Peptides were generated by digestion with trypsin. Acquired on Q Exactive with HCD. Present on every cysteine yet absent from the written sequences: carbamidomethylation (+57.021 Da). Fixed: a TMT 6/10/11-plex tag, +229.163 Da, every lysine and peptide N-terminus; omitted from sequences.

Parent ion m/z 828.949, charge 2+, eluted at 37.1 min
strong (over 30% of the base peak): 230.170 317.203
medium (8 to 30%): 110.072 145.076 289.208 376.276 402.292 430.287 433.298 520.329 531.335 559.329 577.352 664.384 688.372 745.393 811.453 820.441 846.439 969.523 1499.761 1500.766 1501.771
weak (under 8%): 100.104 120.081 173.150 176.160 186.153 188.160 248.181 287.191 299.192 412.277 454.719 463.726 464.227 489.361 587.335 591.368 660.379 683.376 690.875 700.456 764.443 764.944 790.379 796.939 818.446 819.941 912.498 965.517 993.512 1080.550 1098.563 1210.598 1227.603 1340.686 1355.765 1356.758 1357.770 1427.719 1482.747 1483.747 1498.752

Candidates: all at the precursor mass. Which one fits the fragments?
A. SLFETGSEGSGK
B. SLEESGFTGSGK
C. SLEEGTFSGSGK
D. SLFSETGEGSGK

It is C, SLEEGTFSGSGK.

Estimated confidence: confident, 99%
Assigned peaks:
mz,ion
120.081,Imm-F
230.170,tag ion
289.208,a1
317.203,b1
376.276,y1
402.292,a2
412.277,b2-H2O
430.287,b2
433.298,y2
520.329,y3
531.335,a3
559.329,b3
577.352,y4
660.379,a4
664.384,y5
688.372,b4
745.393,b5
811.453,y6
818.446,a6
819.941,p-H2O²⁺
820.441,p-NH3²⁺
846.439,b6
912.498,y7
965.517,a7
969.523,y8
993.512,b7
1080.550,b8
1098.563,y9
1227.603,y10
1340.686,y11